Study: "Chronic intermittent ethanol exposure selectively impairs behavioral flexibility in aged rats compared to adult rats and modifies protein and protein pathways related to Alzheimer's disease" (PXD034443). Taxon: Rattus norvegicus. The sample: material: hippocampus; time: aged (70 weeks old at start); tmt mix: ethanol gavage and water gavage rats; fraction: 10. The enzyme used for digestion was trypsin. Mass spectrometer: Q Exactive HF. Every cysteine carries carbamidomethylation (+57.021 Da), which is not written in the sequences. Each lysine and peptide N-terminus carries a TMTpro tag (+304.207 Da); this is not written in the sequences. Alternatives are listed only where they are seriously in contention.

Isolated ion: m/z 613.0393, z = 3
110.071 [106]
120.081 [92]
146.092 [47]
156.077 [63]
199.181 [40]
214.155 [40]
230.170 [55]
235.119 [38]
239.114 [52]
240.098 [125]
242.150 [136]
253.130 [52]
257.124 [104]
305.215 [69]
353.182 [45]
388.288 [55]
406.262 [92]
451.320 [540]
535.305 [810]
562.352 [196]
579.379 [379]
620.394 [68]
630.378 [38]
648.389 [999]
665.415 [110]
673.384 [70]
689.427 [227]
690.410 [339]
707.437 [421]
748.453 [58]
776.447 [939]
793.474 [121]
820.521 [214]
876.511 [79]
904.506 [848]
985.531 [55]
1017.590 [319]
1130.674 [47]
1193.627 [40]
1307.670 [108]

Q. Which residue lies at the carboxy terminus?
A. K, that is, lysine.

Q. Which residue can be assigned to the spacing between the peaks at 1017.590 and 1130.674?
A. The residue mass of leucine or isoleucine (L/I) is 113.084, which matches the gap of 113.084.

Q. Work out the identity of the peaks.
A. y1 +K = 451.320; y2 +Q = 579.379; y3 +Q = 707.437; y4 +I = 820.521; b1 +T = 406.262; b2 +E = 535.305; b3 +L = 648.389; b4 +Q = 776.447; b5 +Q = 904.506; b6 +L = 1017.590; b7 +I = 1130.674; y2-NH3 = 562.352; y3-H2O = 689.427; y3-NH3 = 690.410; b3-H2O = 630.378; a3 = 620.394; a4 = 748.453; a5 = 876.511; internal LQ-CO = 214.155; internal LQ = 242.150; internal QQ = 257.124; whole tag = 305.215

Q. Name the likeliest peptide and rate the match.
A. TELQQLIQQK
Reliability: 0.99

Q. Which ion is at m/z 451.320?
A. At m/z 451.320 the ion is y1, which denotes the last residue (K), charge 1+.

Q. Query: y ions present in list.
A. y1, y2, y3 and y4.

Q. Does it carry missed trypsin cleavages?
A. Count: 0.